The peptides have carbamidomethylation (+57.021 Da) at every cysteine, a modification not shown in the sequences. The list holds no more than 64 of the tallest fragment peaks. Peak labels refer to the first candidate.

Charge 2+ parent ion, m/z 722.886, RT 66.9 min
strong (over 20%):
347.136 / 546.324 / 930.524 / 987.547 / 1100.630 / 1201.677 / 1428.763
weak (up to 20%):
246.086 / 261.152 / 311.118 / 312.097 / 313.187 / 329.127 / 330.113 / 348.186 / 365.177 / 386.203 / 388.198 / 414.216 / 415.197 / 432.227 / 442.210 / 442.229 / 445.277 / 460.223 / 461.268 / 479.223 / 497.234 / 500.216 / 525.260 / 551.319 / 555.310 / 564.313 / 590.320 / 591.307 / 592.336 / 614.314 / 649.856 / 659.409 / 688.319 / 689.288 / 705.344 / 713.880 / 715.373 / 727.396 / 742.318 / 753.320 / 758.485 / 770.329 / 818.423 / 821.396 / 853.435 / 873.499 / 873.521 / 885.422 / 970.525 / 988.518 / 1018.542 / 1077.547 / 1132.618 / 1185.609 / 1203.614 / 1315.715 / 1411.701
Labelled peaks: 348.186 y3 | 461.268 y4 | 590.320 y5 | 705.344 y6 | 818.423 y7 | 1018.542 y9 | 1203.614 y11 | 313.187 b3 | 688.319 y6-17 | 1185.609 y11-18 | 649.856 y12-18(2+) | 497.234 b5-17 | 713.880 precursor-18(2+)
Plausible peptides: {"QLANSILDEINSK": "almost certain, 99%"}
Molecular formula: C61H105N17O23 | Source protein: Glucose-6-phosphate isomerase (pgi, A0A1M5S0I3) | Location: 515-527
Another precursor seems to contribute: MNTIGGDVLTAINK/2 at m/z 723.88, with 347.136 b3 | 445.277 y4 | 460.223 b4 | 546.324 y5 | 659.409 y6 | 689.288 b7 | 873.499 y8 | 930.524 y9 | 987.547 y10 | 1100.630 y11 | 1201.677 y12 | 1315.715 y13

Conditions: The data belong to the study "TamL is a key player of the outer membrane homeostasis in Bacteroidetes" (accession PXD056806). Sampled organism(s): Flavobacterium johnsoniae. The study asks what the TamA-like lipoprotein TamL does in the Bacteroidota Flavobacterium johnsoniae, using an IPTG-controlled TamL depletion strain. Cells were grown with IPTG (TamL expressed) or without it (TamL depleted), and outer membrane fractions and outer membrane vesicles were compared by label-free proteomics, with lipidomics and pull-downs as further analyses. Sample details: medium: CYE medium. Digestion: trypsin. Instrument used: timsTOF Pro.